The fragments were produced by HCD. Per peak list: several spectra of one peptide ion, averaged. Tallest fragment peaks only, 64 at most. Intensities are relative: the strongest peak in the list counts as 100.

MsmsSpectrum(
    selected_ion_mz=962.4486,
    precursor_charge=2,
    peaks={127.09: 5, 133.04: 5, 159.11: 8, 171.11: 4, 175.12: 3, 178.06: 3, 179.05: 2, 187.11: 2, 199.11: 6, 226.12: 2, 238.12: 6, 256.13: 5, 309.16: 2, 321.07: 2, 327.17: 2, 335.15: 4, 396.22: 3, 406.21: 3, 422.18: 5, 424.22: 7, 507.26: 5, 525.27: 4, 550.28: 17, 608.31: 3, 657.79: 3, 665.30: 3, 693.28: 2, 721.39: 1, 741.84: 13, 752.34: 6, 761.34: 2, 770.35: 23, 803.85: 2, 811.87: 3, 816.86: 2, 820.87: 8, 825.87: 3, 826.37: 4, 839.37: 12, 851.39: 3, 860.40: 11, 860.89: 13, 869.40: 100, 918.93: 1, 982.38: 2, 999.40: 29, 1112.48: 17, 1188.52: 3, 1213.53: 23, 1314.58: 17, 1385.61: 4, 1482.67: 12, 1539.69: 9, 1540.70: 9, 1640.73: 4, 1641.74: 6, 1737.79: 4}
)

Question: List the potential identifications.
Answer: SVPTGPATTIC[Carbamidomethyl]SSDKSC[Carbamidomethyl]R (near certain, 99%)

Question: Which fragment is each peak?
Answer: 175.12 [y1]; 335.15 [y2]; 422.18 [y3]; 550.28 [y4]; 665.30 [y5]; 752.34 [y6]; 839.37 [y7]; 999.40 [y8]; 1112.48 [y9]; 1213.53 [y10]; 1314.58 [y11]; 657.79 [y11++]; 1385.61 [y12]; 1482.67 [y13]; 741.84 [y13++]; 1539.69 [y14]; 770.35 [y14++]; 1640.73 [y15]; 820.87 [y15++]; 1737.79 [y16]; 869.40 [y16++]; 918.93 [y17++]; 187.11 [b2]; 982.38 [y8-NH3]; 761.34 [y14-H2O++]; 811.87 [y15-H2O++]; 860.40 [y16-H2O++]; 860.89 [y16-NH3++]; 424.22 [b5-H2O]; 159.11 [a2]; 171.11 [int PT-CO]; 199.11 [int PT]; 226.12 [int GPA]; 238.12 [int PTG-H2O]; 256.13 [int PTG]; 327.17 [int TGPA]; 525.27 [int PTGPAT]; 133.04 [imm(C(cam))]; 1540.70 [y14 13C]; 1641.74 [y15 13C]